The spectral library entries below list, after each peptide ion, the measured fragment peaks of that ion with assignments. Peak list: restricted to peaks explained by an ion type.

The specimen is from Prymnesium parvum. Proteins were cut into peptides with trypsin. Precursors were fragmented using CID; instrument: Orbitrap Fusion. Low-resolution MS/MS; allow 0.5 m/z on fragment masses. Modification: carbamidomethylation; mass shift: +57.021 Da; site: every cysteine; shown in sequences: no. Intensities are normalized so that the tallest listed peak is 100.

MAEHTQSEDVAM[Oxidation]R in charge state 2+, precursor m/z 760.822
* 469.2  23 = b4
* 492.2  54 = y4
* 552.1  43 = b5-H2O
* 570.2  32 = b5
* 595.3  37 = y10 2+
* 752.1  100 = precursor-H2O 2+
* 823.4  56 = y7
* 951.4  26 = y8
* 1029.5  87 = b9
* 1052.4  41 = y9
* 1053.5  29 = y9 13C
Confidence: very high, 99%

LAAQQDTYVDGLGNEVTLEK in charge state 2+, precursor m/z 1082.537
* 372.2  4 = y3-NH3
* 384.2  4 = b4
* 389.3  8 = y3
* 490.3  22 = y4
* 512.3  6 = b5
* 589.4  8 = y5
* 627.3  10 = b6
* 710.3  3 = b7-H2O
* 718.5  7 = y6
* 728.4  3 = b7
* 832.4  10 = y7
* 863.4  3 = a8
* 873.5  11 = b8-H2O
* 889.5  78 = y8
* 890.9  3 = y16 2+
* 891.5  22 = b8
* 972.5  13 = b9-H2O
* 990.5  49 = b9
* 1002.5  10 = y9
* 1059.6  78 = y10
* 1060.6  4 = y10 13C
* 1073.5  4 = precursor-H2O 2+
* 1105.7  14 = b10
* 1144.5  3 = b11-H2O
* 1162.4  4 = b11
* 1174.6  100 = y11
* 1175.5  4 = y11 13C
* 1257.6  11 = b12-H2O
* 1273.7  82 = y12
* 1275.5  24 = b12
* 1332.6  5 = b13
* 1436.8  37 = y13
* 1519.8  3 = y14-H2O
* 1537.8  29 = y14
* 1575.8  7 = b15
* 1652.8  31 = y15
* 1656.7  5 = b16-H2O
* 1674.8  22 = b16
* 1763.7  8 = y16-NH3
* 1775.8  9 = b17
* 1780.9  14 = y16
* 1871.0  4 = b18-H2O
* 1888.8  7 = b18
Confidence: very high, 99%

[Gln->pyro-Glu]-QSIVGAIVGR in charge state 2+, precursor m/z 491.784
* 232.1  52 = y2
* 294.2  7 = b3-H2O
* 331.3  90 = y3
* 383.2  7 = a4
* 411.2  31 = b4
* 436.7  22 = y9 2+
* 444.3  100 = y4
* 445.1  11 = y4 13C
* 468.2  7 = b5
* 539.3  77 = b6
* 540.3  15 = b6 13C
* 572.4  25 = y6
* 573.4  6 = y6 13C
* 652.4  39 = b7
* 671.4  8 = y7
* 751.5  47 = b8
* 752.4  14 = b8 13C
Confidence: very high, 99%